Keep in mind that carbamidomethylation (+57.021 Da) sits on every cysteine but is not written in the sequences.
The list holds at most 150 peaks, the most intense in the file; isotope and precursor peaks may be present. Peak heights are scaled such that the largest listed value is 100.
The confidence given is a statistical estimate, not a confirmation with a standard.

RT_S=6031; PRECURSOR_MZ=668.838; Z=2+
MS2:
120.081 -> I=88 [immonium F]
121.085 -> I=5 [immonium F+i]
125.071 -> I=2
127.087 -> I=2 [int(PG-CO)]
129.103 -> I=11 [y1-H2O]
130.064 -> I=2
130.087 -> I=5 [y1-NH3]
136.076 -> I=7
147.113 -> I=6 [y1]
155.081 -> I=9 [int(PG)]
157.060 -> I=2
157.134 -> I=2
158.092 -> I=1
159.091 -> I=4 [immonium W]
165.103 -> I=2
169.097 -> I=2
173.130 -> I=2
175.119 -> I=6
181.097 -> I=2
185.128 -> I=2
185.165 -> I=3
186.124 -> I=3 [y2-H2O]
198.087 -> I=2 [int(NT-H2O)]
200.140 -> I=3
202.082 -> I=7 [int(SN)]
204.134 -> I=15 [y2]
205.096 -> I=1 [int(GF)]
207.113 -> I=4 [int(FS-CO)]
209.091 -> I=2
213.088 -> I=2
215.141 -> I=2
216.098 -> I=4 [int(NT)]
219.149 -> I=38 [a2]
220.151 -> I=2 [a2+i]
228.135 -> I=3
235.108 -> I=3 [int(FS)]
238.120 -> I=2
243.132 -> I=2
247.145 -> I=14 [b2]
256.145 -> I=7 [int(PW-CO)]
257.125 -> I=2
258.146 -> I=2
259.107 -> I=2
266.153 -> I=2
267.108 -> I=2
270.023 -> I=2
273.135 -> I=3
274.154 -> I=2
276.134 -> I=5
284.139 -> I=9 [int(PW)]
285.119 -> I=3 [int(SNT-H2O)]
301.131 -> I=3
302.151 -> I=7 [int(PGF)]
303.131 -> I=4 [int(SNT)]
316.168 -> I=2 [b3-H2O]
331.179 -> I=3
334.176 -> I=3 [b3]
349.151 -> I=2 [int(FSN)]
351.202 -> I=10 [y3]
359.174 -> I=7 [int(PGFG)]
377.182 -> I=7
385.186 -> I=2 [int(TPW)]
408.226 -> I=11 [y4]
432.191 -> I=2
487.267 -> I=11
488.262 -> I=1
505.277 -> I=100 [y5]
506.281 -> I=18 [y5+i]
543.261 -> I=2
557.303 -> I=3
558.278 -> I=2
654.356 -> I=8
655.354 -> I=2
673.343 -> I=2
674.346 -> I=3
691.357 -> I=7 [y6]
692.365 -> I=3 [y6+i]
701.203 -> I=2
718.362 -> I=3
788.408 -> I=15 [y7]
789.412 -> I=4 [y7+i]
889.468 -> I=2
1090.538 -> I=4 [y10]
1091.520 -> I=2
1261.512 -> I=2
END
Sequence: VFSNTPWPGFGK
Reliability: 99%
Modified residues: none
Intensity explained: 77%
Bonds covered: 9 of 11
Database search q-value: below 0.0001
Protein: Lipopolysaccharide core biosynthesis glycosyl transferase (waaE, B4F0X8)
Location: 55-66
Taxon: Proteus mirabilis
Order taken from the database: V1-F2, N4-T5

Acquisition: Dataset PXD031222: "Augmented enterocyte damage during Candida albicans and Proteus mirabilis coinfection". The study covers Candida albicans and Proteus mirabilis HI4320. Sample conditions: strain: HI4320; medium: KBM cell culture medium; treatment: none (unconditioned medium); time: 5 h. Proteins were proteolysed with trypsin. Mass spectrometer: Q Exactive HF.